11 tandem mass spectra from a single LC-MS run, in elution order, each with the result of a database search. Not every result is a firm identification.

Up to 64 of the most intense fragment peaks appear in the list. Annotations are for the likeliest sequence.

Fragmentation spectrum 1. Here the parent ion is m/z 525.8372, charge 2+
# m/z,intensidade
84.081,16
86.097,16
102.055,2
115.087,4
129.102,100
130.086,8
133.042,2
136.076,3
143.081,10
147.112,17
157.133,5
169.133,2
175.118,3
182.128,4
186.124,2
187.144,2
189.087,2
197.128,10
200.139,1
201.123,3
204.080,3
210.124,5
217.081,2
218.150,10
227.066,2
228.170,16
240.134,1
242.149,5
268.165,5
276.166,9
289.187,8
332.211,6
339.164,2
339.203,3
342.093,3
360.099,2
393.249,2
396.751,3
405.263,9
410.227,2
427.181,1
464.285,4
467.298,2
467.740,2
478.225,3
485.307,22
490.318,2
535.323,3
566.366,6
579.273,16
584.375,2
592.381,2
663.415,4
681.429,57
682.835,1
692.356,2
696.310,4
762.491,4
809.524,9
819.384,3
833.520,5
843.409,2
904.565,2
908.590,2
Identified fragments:
m/z 147.112: y1 +K
m/z 218.150: y2 +A
m/z 289.187: y3 +A
m/z 485.307: y5 +PV
m/z 584.375: y6 +V
m/z 681.429: y7 +P
m/z 809.524: y8 +K
m/z 405.263: y8²⁺
m/z 908.590: y9 +V
m/z 490.318: y10²⁺ +A
m/z 143.081: b2 +AA
m/z 242.149: b3 +V
m/z 467.298: b5 +KP
m/z 566.366: b6 +V
m/z 663.415: b7 +P
m/z 332.211: b7²⁺
m/z 762.491: b8 +V
m/z 833.520: b9 +A
m/z 904.565: b10 +A
m/z 129.102: y1-H2O
m/z 130.086: y1-NH3
m/z 200.139: y2-H2O
m/z 201.123: y2-NH3
m/z 396.751: y8-NH3²⁺
m/z 115.087: a2
m/z 169.133: int. PV-CO
m/z 197.128: int. PV
m/z 228.170: int. VK
m/z 268.165: int. PVA
m/z 339.203: int. PVAA
m/z 393.249: int. PVPV
m/z 464.285: int. PVPVA
m/z 535.323: int. PVPVAA
m/z 84.081: imm K-NH3
ID: AAVKPVPVAAK, 99%
Modifications: none
Elemental formula: C49H87N13O12
Calculated mass: 1049.6597 Da
Bonds covered: 10 of 10
Source protein: Uncharacterized protein (100117990, A0A7M7HCH8)
Residues: 233-243

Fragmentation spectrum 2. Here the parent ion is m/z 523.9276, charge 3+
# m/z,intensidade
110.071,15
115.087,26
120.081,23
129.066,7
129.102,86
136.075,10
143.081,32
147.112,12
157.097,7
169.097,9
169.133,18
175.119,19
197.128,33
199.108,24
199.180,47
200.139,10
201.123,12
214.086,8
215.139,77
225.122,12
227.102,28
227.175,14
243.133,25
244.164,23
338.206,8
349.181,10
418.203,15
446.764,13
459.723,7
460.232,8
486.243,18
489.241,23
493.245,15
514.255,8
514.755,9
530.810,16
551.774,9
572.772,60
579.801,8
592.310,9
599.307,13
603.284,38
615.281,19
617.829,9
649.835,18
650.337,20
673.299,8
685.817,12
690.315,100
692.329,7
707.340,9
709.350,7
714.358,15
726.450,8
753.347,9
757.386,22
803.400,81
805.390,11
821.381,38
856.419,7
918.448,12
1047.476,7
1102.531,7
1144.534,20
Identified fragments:
m/z 175.119: y1 +R
m/z 349.181: y3 +SS
m/z 486.243: y4 +H
m/z 615.281: y5 +E
m/z 714.358: y6 +V
m/z 918.448: y8 +GF
m/z 459.723: y8²⁺
m/z 1047.476: y9 +E
m/z 1144.534: y10 +P
m/z 572.772: y10²⁺
m/z 685.817: y12²⁺ +PE
m/z 200.139: b2 +KA
m/z 709.350: b7
m/z 856.419: b8 +F
m/z 692.329: b7-NH3
m/z 110.071: imm H
m/z 120.081: imm F
ID: KAPEPEGFVEHSSR, 99%
Modifications: none
Elemental formula: C68H104N20O23
Calculated mass: 1568.7583 Da
Bonds covered: 10 of 13
Source protein: Vitellogenin domain-containing protein (A0A7M7GF21)
Residues: 95-108

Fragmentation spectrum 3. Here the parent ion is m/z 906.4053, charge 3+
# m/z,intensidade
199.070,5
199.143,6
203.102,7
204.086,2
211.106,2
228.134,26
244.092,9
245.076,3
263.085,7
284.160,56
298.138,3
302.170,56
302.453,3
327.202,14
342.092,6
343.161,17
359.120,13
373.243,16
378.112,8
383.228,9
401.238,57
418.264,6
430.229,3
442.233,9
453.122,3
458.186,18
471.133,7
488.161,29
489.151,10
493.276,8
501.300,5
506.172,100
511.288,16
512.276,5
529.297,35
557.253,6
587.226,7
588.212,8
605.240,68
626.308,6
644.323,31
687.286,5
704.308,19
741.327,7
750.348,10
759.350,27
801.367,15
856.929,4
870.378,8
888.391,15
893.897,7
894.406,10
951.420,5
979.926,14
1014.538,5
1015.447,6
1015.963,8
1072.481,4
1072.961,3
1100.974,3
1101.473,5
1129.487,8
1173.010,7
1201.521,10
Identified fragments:
m/z 704.308: y6
m/z 801.367: y7 +P
m/z 750.348: y14²⁺
m/z 893.897: y17²⁺ +GTE
m/z 951.420: y18²⁺ +D
m/z 979.926: y19²⁺ +G
m/z 1015.447: y20²⁺ +A
m/z 1072.481: y21²⁺ +N
m/z 1100.974: y22²⁺ +G
m/z 1129.487: y23²⁺ +G
m/z 1173.010: y24²⁺ +S
m/z 1201.521: y25²⁺ +G
m/z 687.286: y6-NH3
m/z 199.070: b2-H2O
m/z 298.138: b3-H2O
m/z 741.327: b9-H2O
m/z 894.406: y17²⁺ isotope
m/z 1101.473: y22²⁺ isotope
ID: ESVGSGGNAGDGTEGGPTEEKPAEEEAR, 90%
Modifications: none
Elemental formula: C107H169N33O50
Calculated mass: 2716.1696 Da
Bonds covered: 12 of 27

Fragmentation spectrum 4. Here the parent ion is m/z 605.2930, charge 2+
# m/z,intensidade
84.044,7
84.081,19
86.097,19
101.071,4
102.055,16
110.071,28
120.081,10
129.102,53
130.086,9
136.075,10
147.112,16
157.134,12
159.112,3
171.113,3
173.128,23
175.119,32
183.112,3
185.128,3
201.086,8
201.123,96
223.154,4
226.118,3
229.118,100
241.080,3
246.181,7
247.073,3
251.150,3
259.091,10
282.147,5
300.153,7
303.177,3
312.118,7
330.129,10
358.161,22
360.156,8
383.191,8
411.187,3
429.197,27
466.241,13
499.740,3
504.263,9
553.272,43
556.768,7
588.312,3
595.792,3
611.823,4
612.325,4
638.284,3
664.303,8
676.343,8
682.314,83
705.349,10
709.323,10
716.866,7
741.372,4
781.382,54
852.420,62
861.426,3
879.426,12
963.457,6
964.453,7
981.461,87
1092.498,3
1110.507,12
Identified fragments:
m/z 175.119: y1 +R
m/z 303.177: y2 +Q
m/z 466.241: y3 +Y
m/z 553.272: y4 +S
m/z 682.314: y5 +E
m/z 781.382: y6 +V
m/z 852.420: y7 +A
m/z 981.461: y8 +E
m/z 1110.507: y9 +E
m/z 229.118: b2 +VE
m/z 358.161: b3 +E
m/z 429.197: b4 +A
m/z 664.303: y5-H2O
m/z 963.457: y8-H2O
m/z 1092.498: y9-H2O
m/z 411.187: b4-H2O
m/z 201.123: a2
m/z 171.113: int. AV
m/z 201.086: int. EA
m/z 241.080: int. EE-H2O
m/z 259.091: int. EE
m/z 282.147: int. EAV-H2O
m/z 300.153: int. EAV
m/z 312.118: int. EEA-H2O
m/z 330.129: int. EEA
m/z 84.044: imm E-H2O
m/z 101.071: imm Q
m/z 102.055: imm E
m/z 136.075: imm Y
m/z 964.453: y8-H2O isotope
ID: VEEAVESYQR, 99%
Modifications: none
Elemental formula: C51H80N14O20
Calculated mass: 1208.5673 Da
Bonds covered: 9 of 9
Source protein: Soluble NSF attachment protein (A0A7M7QDW3)
Residues: 35-44

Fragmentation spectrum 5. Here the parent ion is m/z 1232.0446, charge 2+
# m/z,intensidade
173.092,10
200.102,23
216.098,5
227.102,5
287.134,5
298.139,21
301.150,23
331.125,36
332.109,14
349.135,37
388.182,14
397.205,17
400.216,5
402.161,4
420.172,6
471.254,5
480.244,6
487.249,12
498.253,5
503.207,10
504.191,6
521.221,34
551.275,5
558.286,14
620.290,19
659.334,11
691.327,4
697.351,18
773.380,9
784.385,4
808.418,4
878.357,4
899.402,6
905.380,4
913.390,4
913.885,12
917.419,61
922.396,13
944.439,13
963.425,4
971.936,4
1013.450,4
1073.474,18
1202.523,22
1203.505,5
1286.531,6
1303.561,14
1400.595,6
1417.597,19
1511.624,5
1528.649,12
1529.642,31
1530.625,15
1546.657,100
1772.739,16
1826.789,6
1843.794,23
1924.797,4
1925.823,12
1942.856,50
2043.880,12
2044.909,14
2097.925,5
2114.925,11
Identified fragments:
m/z 349.135: y3 +QSD
m/z 420.172: y4 +A
m/z 521.221: y5 +T
m/z 620.290: y6 +V
m/z 691.327: y7 +A
m/z 917.419: y9 +PE
m/z 487.249: b5
m/z 558.286: b6 +A
m/z 659.334: b7 +T
m/z 773.380: b8 +N
m/z 944.439: b10 +GN
m/z 1073.474: b11 +E
m/z 1202.523: b12 +E
m/z 1303.561: b13 +T
m/z 1417.597: b14 +N
m/z 1546.657: b15 +E
m/z 1772.739: b17 +PE
m/z 1843.794: b18 +A
m/z 922.396: b18²⁺
m/z 1942.856: b19 +V
m/z 971.936: b19²⁺
m/z 2043.880: b20 +T
m/z 2114.925: b21 +A
m/z 331.125: y3-H2O
m/z 332.109: y3-NH3
m/z 402.161: y4-H2O
m/z 503.207: y5-H2O
m/z 504.191: y5-NH3
m/z 899.402: y9-H2O
m/z 1286.531: b13-NH3
m/z 1400.595: b14-NH3
m/z 1528.649: b15-H2O
m/z 1529.642: b15-NH3
m/z 878.357: b17-NH3²⁺
m/z 1826.789: b18-NH3
m/z 913.390: b18-H2O²⁺
m/z 913.885: b18-NH3²⁺
m/z 1925.823: b19-NH3
m/z 963.425: b19-NH3²⁺
m/z 1013.450: b20-H2O²⁺
m/z 2097.925: b21-NH3
m/z 173.092: int. AT
m/z 200.102: int. AQ
m/z 216.098: int. TN
m/z 227.102: int. EP
m/z 287.134: int. ATN
m/z 298.139: int. PEA
m/z 301.150: int. TAQ
m/z 388.182: int. TAQS
m/z 397.205: int. PEAV
m/z 400.216: int. KAAE
m/z 498.253: int. PEAVT
ID: SKAAEATNGNEETNEPEAVTAQSD, 99%
Modifications: none
Elemental formula: C97H155N29O46
Calculated mass: 2462.0681 Da
Bonds covered: 15 of 23
Source protein: Uncharacterized protein (100117084, A0A7M7QRM4)
Residues: 248-271

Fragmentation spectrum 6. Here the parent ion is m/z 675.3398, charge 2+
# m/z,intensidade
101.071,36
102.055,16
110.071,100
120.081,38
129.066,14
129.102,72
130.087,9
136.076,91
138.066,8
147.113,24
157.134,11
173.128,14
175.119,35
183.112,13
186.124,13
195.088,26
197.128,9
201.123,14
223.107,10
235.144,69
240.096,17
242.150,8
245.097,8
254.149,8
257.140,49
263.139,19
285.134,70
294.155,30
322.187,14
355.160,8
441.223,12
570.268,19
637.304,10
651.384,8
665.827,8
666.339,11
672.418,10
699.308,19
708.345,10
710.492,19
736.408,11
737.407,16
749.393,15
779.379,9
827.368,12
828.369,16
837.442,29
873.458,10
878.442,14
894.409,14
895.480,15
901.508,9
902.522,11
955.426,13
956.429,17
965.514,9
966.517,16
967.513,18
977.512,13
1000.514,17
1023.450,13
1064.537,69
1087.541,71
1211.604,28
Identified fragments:
m/z 175.119: y1 +R
m/z 322.187: y2 +F
m/z 749.393: y6
m/z 878.442: y7 +E
m/z 977.512: y8 +V
m/z 1064.537: y9 +S
m/z 1211.604: y10 +F
m/z 285.134: b2 +HF
m/z 257.140: a2
m/z 665.827: precursor-H2O²⁺
m/z 101.071: imm Q
m/z 102.055: imm E
m/z 110.071: imm H
m/z 120.081: imm F
ID: HFSVEGQLEFR via the M+1 peak, 90%
Modifications: none
Elemental formula: C61H89N17O18
Calculated mass: 1347.6571 Da
Bonds covered: 7 of 10
Looks chimeric with: YVSYGETVLYR [z=2] - b2 263.139, y5 651.384, y7 837.442, y8 1000.514, y9 1087.541

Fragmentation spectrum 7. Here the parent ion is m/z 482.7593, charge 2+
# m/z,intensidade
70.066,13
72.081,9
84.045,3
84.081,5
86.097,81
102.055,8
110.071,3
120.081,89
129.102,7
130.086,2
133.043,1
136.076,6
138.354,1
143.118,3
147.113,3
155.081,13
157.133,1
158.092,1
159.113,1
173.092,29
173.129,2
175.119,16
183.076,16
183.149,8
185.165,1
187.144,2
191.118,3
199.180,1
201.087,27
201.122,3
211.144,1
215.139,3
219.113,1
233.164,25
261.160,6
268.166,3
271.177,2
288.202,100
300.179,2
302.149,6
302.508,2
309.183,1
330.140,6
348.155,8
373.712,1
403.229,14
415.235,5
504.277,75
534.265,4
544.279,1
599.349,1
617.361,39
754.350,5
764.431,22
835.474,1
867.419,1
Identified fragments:
m/z 175.119: y1 +R
m/z 288.202: y2 +L
m/z 403.229: y3 +D
m/z 504.277: y4 +T
m/z 617.361: y5 +I
m/z 309.183: y5²⁺
m/z 764.431: y6 +F
m/z 835.474: y7 +A
m/z 201.087: b2 +EA
m/z 348.155: b3 +F
m/z 158.092: y1-NH3
m/z 271.177: y2-NH3
m/z 599.349: y5-H2O
m/z 300.179: y5-H2O²⁺
m/z 373.712: y6-H2O²⁺
m/z 183.076: b2-H2O
m/z 544.279: b5-H2O
m/z 102.055: a1
m/z 173.092: a2
m/z 187.144: int. IT-CO
m/z 191.118: int. AF-CO
m/z 215.139: int. IT
m/z 219.113: int. AF
m/z 233.164: int. FI-CO
m/z 261.160: int. FI
m/z 84.045: imm E-H2O
m/z 86.097: imm L/I
m/z 120.081: imm F
ID: EAFITDLR, 99%
Modifications: none
Elemental formula: C43H69N11O14
Calculated mass: 963.5025 Da
Bonds covered: 7 of 7

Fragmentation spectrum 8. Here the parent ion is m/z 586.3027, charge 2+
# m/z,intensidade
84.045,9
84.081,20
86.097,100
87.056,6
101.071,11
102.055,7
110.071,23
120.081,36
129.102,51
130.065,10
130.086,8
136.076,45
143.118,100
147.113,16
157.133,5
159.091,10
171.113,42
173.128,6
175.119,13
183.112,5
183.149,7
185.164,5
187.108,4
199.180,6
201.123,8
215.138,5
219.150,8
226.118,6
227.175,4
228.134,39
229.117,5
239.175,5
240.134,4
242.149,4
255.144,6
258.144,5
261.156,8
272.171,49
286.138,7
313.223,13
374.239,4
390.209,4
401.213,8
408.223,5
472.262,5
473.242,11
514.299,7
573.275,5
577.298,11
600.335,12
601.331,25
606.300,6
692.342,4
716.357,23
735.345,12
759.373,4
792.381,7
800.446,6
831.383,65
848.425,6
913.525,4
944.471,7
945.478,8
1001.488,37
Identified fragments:
m/z 175.119: y1 +R
m/z 272.171: y2 +P
m/z 401.213: y3 +E
m/z 514.299: y4 +L
m/z 601.331: y5 +S
m/z 716.357: y6 +D
m/z 831.383: y7 +D
m/z 944.471: y8 +L
m/z 1001.488: y9 +G
m/z 171.113: b2 +GL
m/z 228.134: b3 +G
m/z 255.144: y2-NH3
m/z 143.118: a2
m/z 577.298: precursor-H2O²⁺
m/z 173.128: int. SL-CO
m/z 183.112: int. SL-H2O
m/z 201.123: int. SL
m/z 229.117: int. LD
m/z 286.138: int. GLD
m/z 84.045: imm E-H2O
m/z 86.097: imm L/I
m/z 102.055: imm E
m/z 945.478: y8 isotope
ID: GLGLDDSLEPR, 99%
Modifications: none
Elemental formula: C49H82N14O19
Calculated mass: 1170.5881 Da
Bonds covered: 9 of 10
Source protein: RuvB-like helicase (100122898, A0A7M7H228)
Residues: 34-44

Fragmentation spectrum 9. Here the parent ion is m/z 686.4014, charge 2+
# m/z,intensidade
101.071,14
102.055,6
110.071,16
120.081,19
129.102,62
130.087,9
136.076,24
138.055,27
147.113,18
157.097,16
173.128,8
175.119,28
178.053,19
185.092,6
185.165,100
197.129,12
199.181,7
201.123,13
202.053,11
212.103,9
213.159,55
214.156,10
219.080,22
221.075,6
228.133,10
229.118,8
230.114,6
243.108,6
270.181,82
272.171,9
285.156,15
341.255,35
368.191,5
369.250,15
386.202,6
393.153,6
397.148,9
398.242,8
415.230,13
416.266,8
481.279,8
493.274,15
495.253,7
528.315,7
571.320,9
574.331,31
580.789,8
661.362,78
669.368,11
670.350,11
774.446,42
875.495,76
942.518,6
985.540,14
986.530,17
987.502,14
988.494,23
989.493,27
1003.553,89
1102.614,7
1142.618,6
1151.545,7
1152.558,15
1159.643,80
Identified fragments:
m/z 175.119: y1 +R
m/z 574.331: y6
m/z 661.362: y7 +S
m/z 774.446: y8 +L
m/z 875.495: y9 +T
m/z 1003.553: y10 +Q
m/z 1102.614: y11 +V
m/z 1159.643: y12 +G
m/z 213.159: b2 +VI
m/z 270.181: b3 +G
m/z 369.250: b4 +V
m/z 985.540: y10-H2O
m/z 986.530: y10-NH3
m/z 493.274: y10-H2O²⁺
m/z 1142.618: y12-NH3
m/z 571.320: y12-H2O²⁺
m/z 185.165: a2
m/z 341.255: a4
m/z 129.102: int. GV-CO
m/z 157.097: int. GV
m/z 173.128: int. LS-CO
m/z 201.123: int. LS
m/z 212.103: int. QT-H2O
m/z 228.133: int. VQ
m/z 230.114: int. QT
m/z 285.156: int. GVQ
m/z 386.202: int. GVQT
m/z 398.242: int. IGVQ
m/z 101.071: imm Q
ID: VIGVQTLSGTGALR, 99%
Modifications: none
Elemental formula: C59H106N18O19
Calculated mass: 1370.7882 Da
Bonds covered: 8 of 13
Source protein: Aspartate aminotransferase (100120655, A0A7M7HB28)
Residues: 99-112

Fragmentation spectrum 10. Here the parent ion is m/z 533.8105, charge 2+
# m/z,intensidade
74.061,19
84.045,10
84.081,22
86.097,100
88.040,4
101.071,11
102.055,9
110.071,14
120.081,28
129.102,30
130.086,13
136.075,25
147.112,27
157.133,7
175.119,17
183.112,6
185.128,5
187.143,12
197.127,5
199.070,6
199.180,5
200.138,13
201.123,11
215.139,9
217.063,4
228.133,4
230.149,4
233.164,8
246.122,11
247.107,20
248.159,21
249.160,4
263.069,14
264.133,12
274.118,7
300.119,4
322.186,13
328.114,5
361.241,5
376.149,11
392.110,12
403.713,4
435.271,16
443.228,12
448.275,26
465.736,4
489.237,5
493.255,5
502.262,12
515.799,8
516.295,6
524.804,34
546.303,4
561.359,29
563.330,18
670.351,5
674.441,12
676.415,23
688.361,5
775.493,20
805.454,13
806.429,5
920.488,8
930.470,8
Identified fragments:
m/z 147.112: y1 +K
m/z 248.159: y2 +T
m/z 361.241: y3 +L
m/z 448.275: y4 +S
m/z 561.359: y5 +L
m/z 674.441: y6 +L
m/z 775.493: y7 +T
m/z 129.102: y1-H2O
m/z 130.086: y1-NH3
m/z 230.149: y2-H2O
m/z 274.118: b2-H2O
m/z 376.149: b3-NH3
m/z 489.237: b4-NH3
m/z 688.361: b6-H2O
m/z 101.071: a1
m/z 264.133: a2
m/z 524.804: precursor-H2O²⁺
m/z 183.112: int. LS-H2O
m/z 187.143: int. TL-CO
m/z 197.127: int. TL-H2O
m/z 201.123: int. LS
m/z 215.139: int. TL
m/z 74.061: imm T
m/z 84.045: imm Q-NH3
m/z 84.081: imm K-NH3
m/z 86.097: imm L/I
m/z 136.075: imm Y
ID: QYTLLSLTK, 99%
Modifications: none
Elemental formula: C49H83N11O15
Calculated mass: 1065.6070 Da
Bonds covered: 7 of 8
Looks chimeric with: M(+15.99)DELQLFR [z=2] - y1 175.119, b2 263.069, y2 322.186, b3 392.110, y3 435.271, y4 563.330, y5 676.415, y6 805.454

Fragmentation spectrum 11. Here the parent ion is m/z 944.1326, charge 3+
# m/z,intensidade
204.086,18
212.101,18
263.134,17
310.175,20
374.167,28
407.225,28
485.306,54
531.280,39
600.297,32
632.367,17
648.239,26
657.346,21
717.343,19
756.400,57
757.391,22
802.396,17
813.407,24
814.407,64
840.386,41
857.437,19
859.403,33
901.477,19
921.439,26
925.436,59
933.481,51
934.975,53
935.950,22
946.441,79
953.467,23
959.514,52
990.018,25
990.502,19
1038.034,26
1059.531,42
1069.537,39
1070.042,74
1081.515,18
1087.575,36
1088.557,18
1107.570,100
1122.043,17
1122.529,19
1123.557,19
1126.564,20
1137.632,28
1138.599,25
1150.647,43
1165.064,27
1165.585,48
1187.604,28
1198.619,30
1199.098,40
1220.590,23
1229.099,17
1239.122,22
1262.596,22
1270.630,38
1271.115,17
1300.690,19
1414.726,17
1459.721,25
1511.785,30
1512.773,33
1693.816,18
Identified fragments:
m/z 959.514: y9
m/z 1087.575: y10 +Q
m/z 1459.721: y14
m/z 1107.570: y21²⁺
m/z 1165.064: y22²⁺ +D
m/z 1229.099: y23²⁺ +Q
m/z 374.167: b4
m/z 1220.590: y23-NH3²⁺
ID: SSAQQDPSEAELKSDAVQSEAIAALER, 60%

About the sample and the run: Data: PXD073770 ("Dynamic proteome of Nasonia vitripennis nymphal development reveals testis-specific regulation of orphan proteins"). The specimen is from Nasonia vitripennis. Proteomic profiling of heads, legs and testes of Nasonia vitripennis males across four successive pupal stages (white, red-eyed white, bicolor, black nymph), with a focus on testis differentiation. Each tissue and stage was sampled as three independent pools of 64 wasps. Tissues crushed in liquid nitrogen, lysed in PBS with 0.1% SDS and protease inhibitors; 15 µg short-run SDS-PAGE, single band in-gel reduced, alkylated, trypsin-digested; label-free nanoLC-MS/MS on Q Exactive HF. The digesting enzyme was trypsin. For these measurements the instrument was Q Exactive HF.